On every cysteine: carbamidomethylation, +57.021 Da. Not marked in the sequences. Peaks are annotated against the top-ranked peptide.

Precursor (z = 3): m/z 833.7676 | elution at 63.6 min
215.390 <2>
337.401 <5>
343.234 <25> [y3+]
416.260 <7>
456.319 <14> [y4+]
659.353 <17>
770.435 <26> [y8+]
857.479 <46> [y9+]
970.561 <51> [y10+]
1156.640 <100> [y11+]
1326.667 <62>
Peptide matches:
1) VGSAHQLDTYGTLWLSAGADLPVK - 90%
Modifications: none
Chemical formula: C113H175N29O35
Calculated mass: 2498.2805 Da
Error: +0.2 ppm
Intensity explained: 74%
Bond coverage: 6 of 23
Source protein: Extracellular nuclease (CMN_00751, A0AAI9EJP9)

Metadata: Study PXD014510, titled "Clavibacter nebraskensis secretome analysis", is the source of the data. The origin of the sample is Clavibacter nebraskensis NCPPB 2581. Sample details: material: bacterial secretome; strain: DOAB232 (weakly aggressive); medium: tomato xylem sap (non-host). The proteins had been digested by trypsin. Acquisition instrument: Q Exactive.